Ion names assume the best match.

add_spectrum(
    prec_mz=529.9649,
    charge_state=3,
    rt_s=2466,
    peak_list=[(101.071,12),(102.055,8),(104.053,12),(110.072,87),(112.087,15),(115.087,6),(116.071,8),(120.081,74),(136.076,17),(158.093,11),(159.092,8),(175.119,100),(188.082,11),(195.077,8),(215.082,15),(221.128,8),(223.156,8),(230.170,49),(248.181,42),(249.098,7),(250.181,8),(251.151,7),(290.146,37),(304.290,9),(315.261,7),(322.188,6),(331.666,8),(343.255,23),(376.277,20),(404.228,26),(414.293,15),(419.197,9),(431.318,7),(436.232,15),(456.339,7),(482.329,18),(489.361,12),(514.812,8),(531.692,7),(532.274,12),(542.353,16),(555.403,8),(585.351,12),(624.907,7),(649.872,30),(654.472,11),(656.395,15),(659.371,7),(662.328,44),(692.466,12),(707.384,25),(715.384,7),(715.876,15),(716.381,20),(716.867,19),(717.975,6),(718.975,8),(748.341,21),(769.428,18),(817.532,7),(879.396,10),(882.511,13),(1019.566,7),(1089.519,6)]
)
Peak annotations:
* 175.119 = y1 +R
* 290.146 = y2 +D
* 532.274 = y4 +LE
* 748.341 = y6 +SE
* 879.396 = y7 +M
* 1089.519 = y9 +PL
* 343.255 = b1 +[TMT6plex]-L
* 250.181 = b2^2 +R
* 585.351 = b8^2
* 649.872 = b9^2 +E
* 707.384 = b10^2 +D
* 158.093 = y1-NH3
* 482.329 = b2-NH3
* 692.466 = b4-NH3
* 315.261 = a1
* 102.055 = immonium E
* 104.053 = immonium M
* 112.087 = immonium R-NH3
* 230.170 = cleaved tag
Best hit: [TMT6plex]-LRPLMSELEDR
Confidence: 99%
Modifications: a TMT 6/10/11-plex tag on the N-terminus
Formula: C65[13C]4H119N18[15N]O21S
Precursor mass error: +4.8 ppm
Cleavages seen: 8 of 10
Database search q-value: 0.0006
From protein: Laminin subunit gamma 2 (Lamc2, F1LRH4)
Taxon: Rattus norvegicus
Measured neutral mass: 1586.873 Da
Order not shown by the fragments: P3-L4, S6-E7

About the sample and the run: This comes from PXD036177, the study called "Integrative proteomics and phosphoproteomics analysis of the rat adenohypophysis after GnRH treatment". Sample from Rattus norvegicus. Adenohypophysis lysed in 8 M urea, reduced, alkylated, trypsin digested, TMT labelled, high-pH reverse-phase fractionated, IMAC phosphopeptide enrichment; EASY-nLC 1200 nanoLC coupled to Q Exactive HF-X, DDA, MaxQuant. Sample conditions: material: adenohypophysis; multiplexed conditions: negative control and GnRH (gonadorelin) treated. Proteolysis was carried out with trypsin. Spectra were acquired by HCD fragmentation.